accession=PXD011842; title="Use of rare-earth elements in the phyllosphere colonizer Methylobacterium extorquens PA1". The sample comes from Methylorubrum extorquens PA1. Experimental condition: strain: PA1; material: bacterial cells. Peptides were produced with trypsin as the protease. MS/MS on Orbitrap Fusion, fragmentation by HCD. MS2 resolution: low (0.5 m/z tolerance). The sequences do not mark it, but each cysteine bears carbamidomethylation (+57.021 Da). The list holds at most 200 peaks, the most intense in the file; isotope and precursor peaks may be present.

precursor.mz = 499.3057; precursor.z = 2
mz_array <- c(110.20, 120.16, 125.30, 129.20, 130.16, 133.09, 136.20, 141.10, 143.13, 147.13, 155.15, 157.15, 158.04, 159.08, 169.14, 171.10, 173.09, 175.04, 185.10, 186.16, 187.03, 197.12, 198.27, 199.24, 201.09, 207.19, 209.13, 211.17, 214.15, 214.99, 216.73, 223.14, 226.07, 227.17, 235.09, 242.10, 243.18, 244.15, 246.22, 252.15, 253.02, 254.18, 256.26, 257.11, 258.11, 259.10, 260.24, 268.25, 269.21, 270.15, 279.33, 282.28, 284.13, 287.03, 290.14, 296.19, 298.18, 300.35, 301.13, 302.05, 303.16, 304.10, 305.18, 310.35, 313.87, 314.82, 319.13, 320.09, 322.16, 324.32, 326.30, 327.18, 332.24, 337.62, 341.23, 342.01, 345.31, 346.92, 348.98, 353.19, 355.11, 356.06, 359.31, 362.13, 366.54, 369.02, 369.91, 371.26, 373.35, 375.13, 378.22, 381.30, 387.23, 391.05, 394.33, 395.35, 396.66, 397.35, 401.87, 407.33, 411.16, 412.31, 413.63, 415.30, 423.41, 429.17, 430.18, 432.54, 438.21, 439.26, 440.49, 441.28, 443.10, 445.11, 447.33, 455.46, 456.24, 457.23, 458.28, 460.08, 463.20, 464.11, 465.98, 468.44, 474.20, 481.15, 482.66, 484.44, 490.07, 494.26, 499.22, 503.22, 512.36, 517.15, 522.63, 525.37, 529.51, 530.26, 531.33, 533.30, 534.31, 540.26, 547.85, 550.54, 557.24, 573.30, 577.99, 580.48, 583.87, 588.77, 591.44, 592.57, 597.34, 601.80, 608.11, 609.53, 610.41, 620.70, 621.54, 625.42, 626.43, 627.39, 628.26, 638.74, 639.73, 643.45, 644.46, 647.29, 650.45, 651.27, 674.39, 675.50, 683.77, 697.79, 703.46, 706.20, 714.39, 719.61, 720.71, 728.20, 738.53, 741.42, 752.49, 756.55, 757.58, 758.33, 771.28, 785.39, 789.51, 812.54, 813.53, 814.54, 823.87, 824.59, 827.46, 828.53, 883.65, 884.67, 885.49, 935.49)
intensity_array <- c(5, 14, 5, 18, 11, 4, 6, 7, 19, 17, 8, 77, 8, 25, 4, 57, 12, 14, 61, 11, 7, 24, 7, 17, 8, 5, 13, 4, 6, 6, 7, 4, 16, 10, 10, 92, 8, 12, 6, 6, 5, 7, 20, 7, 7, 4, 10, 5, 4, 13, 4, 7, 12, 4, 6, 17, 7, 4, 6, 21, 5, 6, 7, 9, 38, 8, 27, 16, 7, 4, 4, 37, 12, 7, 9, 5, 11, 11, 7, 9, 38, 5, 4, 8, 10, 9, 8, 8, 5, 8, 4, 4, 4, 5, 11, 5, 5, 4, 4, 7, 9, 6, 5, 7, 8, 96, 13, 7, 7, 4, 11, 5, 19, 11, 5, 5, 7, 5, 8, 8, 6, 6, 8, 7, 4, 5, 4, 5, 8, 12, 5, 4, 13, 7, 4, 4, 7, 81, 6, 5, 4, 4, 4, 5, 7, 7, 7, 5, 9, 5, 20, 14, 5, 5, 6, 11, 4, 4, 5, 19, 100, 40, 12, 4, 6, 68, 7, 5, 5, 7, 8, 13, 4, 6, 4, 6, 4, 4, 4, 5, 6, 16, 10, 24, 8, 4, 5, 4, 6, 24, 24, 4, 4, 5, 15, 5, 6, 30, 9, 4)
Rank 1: LGALLTPQGK [0.99]
Modifications: none | Calculated mass: 996.5968 Da | Intensity explained: 28% | Bonds covered: 8 of 9 | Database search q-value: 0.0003 | Observed mass: 996.597 Da
Labelled peaks:
* 147.13 = y1
* 332.24 = y3
* 429.17 = y4
* 530.26 = y5
* 643.45 = y6
* 756.55 = y7
* 827.46 = y8
* 884.67 = y9
* 171.10 = b2
* 242.10 = b3
* 355.11 = b4
* 411.16 = y4-H2O
* 143.13 = a2
* 214.15 = a3
* 327.18 = a4
* 356.06 = b4 13C
* 430.18 = y4 13C
* 531.33 = y5 13C
* 644.46 = y6 13C
* 757.58 = y7 13C
* 828.53 = y8 13C
* 885.49 = y9 13C